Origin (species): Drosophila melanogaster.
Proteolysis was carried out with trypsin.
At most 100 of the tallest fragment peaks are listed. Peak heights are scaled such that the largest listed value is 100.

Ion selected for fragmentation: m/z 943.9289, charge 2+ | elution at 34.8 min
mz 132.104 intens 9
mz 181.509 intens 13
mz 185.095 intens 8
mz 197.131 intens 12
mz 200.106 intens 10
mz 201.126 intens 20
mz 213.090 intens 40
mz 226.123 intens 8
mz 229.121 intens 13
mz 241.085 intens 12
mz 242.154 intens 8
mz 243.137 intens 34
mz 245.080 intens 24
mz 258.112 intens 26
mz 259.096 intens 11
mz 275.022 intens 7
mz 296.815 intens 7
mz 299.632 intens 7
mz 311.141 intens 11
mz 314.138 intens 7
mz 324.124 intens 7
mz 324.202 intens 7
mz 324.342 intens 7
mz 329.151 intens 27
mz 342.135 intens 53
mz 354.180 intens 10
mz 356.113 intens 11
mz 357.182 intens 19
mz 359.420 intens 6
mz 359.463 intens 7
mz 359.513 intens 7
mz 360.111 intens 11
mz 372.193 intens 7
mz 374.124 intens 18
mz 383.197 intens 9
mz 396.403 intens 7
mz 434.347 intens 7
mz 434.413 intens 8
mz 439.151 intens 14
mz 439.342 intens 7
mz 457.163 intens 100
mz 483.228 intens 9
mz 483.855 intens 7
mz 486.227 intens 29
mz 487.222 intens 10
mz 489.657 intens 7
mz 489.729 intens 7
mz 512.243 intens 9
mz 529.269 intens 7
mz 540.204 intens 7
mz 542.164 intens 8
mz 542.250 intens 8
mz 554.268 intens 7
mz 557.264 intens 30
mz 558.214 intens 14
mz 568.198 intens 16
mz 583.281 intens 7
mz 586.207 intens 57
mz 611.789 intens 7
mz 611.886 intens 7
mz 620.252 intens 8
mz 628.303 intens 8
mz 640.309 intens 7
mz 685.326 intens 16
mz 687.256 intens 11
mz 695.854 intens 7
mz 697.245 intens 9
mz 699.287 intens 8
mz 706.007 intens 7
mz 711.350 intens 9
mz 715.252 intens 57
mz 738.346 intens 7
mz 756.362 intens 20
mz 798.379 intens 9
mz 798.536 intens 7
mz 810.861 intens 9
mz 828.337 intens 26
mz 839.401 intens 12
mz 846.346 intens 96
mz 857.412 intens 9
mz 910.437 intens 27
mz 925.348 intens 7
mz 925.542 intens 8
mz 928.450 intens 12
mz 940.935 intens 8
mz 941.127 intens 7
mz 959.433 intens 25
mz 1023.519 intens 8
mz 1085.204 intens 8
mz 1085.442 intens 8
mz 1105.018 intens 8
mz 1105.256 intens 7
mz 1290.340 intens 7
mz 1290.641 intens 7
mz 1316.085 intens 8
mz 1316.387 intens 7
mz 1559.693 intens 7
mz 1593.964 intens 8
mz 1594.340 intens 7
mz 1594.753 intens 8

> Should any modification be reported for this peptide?
No, nothing to report.

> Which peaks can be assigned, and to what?
132.104 -> y1 +L, 846.346 -> y7, 959.433 -> y8 +L, 229.121 -> b2 +DL, 357.182 -> b3 +Q, 486.227 -> b4 +E, 557.264 -> b5 +A, 685.326 -> b6 +Q, 756.362 -> b7 +A, 857.412 -> b8 +T, 928.450 -> b9 +A, 243.137 -> y2-H2O, 828.337 -> y7-H2O, 738.346 -> b7-H2O, 839.401 -> b8-H2O, 910.437 -> b9-H2O, 1023.519 -> b10-H2O, 201.126 -> a2, 529.269 -> a5, 311.141 -> internal QEA-H2O, 324.124 -> internal PDE-H2O, 329.151 -> internal QEA, 342.135 -> internal PDE, 356.113 -> internal EDE-H2O, 360.111 -> internal DED, 372.193 -> internal AQAT, 374.124 -> internal EDE, 457.163 -> internal PDED, 586.207 -> internal PDEDE, 715.252 -> internal PDEDEE

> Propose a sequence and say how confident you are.
DLQEAQATALPDEDEEL, almost certain

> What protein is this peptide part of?
GTP-binding nuclear protein Ran (Ran, Q9VZ23), residues 200 to 216.

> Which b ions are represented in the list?
b2, b3, b4, b5, b6, b7, b8 and b9.